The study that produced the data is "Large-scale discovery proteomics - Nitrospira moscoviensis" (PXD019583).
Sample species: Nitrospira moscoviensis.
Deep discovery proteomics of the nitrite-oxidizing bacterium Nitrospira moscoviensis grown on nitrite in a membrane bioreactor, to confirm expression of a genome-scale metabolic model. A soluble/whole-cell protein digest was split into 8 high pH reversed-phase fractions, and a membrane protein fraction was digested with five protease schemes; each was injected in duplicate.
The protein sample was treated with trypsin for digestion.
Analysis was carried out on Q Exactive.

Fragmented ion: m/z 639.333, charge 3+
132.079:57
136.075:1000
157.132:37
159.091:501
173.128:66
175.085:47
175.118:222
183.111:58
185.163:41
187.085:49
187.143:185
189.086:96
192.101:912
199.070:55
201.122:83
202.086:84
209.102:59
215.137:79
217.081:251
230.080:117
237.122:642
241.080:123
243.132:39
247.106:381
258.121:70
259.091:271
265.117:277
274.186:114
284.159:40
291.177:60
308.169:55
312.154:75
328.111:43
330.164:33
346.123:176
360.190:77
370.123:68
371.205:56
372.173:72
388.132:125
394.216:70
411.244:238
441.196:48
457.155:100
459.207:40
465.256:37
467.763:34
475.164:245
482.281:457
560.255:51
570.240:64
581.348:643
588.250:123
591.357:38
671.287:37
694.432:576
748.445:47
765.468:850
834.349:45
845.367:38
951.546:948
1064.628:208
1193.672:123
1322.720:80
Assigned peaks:
136.075,imm. Y
951.546,y8
765.468,y7
581.348,y5
237.122,a2
694.432,y6
159.091,imm. W
482.281,y4
247.106,b2-H2O
265.117,b2
259.091,internal EE
217.081,internal SE
475.164,internal SEEE
411.244,y3
175.118,y1
1064.628,y9
187.143,internal TL-CO
346.123,internal SEE
388.132,internal EEE
241.080,internal EE-H2O
1193.672,y10
274.186,y2
189.086,internal SE-CO
201.122,internal LS
1322.720,y11
215.137,internal TL
360.190,b3-H2O
312.154,internal LSE-H2O
372.173,internal EEI
394.216,y3-NH3
258.121,internal WA
370.123,internal EEE-H2O
173.128,internal LS-CO
291.177,y5++
209.102,internal AH
183.111,internal LS-H2O
371.205,internal IWA
308.169,internal VAH
199.070,internal SE-H2O
748.445,y7-NH3
834.349,b7-H2O
328.111,internal SEE-H2O
459.207,internal LSEE
243.132,internal EI
465.256,y4-NH3
467.763,y8-NH3++
330.164,internal LSE
Sequence: YTLSEEEIWAIVAHVR
Match confidence: very strong
Alternatives: -
Modified residues: none
Formula: C88H134N22O26
Calculated monoisotopic mass: 1914.9840 Da
Bond coverage: 12 of 15
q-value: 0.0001
Protein match: Putative dihem cytochrome c (NITMOv2_0741, A0A0K2G990)
Precursor neutral mass: 1914.977 Da
Order not fixed by the main ion series: Y1-T2, L3-E5